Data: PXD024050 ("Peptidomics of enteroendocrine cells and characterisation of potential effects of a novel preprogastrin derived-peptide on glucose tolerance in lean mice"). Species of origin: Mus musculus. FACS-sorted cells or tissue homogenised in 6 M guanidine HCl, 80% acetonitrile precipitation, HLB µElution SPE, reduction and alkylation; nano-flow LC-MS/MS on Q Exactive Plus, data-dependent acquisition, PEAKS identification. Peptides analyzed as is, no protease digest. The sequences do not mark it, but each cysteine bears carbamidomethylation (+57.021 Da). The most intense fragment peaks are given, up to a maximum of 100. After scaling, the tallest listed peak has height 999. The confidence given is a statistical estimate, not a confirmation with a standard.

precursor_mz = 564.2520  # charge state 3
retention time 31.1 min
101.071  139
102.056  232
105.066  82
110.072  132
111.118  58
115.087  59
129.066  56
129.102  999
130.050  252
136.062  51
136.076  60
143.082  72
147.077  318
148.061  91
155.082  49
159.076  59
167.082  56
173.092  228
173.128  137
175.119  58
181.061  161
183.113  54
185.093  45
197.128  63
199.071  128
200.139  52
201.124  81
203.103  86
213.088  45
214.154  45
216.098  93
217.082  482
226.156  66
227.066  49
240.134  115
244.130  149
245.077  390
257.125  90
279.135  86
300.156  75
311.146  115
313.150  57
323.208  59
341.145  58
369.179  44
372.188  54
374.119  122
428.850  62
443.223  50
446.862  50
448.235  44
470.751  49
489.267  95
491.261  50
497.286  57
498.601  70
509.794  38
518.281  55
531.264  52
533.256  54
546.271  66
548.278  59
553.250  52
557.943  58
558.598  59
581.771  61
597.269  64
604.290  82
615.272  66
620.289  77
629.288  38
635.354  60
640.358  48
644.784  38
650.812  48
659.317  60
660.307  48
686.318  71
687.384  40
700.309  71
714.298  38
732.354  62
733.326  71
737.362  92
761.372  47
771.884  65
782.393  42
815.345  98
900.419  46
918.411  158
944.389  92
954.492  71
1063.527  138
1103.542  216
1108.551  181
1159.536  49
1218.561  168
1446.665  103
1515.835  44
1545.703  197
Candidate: DEEVDGKADGADAKAAE (prob. 99%)
Molecular formula: C67H107N19O32; Calculated mass: 1689.7330 Da; Mass error: +0.7 ppm; Matched intensity: 27%; Backbone bonds with an ion: 9 of 16; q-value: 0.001; Protein match: Myosin-9 (Myh9, Q8VDD5); Measured neutral mass: 1689.734 Da
Annotated peaks:
102.056	immonium E
130.050	y1-H2O+
148.061	y1+
217.082	a2+
227.066	b2-H2O+
245.077	b2+
372.188	internal DGKA
374.119	b3+
489.267	y5+
604.290	y6+
650.812	y14-NH3++
659.317	y14++
732.354	y8+
918.411	y10+
1103.542	y12+
1218.561	y13+
1446.665	y15+